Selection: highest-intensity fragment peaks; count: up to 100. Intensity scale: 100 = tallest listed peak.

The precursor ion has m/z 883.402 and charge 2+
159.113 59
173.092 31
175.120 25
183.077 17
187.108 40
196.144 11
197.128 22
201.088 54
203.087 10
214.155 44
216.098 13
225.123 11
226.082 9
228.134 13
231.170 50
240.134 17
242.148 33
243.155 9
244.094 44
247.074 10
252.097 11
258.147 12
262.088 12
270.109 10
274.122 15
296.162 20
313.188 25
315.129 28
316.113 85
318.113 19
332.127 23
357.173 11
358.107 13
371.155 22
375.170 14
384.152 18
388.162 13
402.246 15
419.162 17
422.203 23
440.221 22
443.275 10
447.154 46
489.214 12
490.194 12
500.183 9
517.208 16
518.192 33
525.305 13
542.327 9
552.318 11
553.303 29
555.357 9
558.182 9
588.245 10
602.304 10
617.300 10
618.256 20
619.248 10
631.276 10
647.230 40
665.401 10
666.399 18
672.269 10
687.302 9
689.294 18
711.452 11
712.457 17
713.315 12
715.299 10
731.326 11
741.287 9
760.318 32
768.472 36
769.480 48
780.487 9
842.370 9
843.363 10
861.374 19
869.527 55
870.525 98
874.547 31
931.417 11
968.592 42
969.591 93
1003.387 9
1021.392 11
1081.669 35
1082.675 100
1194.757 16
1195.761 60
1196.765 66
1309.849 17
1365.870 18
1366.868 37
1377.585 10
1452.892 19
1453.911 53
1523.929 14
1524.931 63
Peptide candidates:
1. AEDMAELTC[Carbamidomethyl]LNEASVL: 99%
Matched intensity: 20%
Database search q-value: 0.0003
Protein: Myosin-14 (MYH14, Q7Z406)
Taxon: Homo sapiens
Cleavage: one end was not made by the enzyme
Interpreted peaks: [(173.092, "a2"), (183.077, "b2-18"), (201.088, "b2"), (231.170, "y2"), (316.113, "b3"), (419.162, "a4"), (447.154, "b4"), (490.194, "a5"), (500.183, "b5-18"), (518.192, "b5"), (647.230, "b6"), (760.318, "b7"), (843.363, "b8-18"), (861.374, "b8"), (1003.387, "b9-18"), (1021.392, "b9"), (1377.585, "b12")]

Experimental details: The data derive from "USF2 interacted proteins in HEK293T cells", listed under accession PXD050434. The sample originates from Homo sapiens. Sample conditions: strain: HEK293T; material: cells; genotype: overexpression of GFP-USF2; treatment: GFP-Trap pull-down (bait GFP-USF2); extract: GFP-Trap eluate. The sample was digested using trypsin. Tandem mass spectra were obtained on Orbitrap Exploris 240 by means of HCD fragmentation.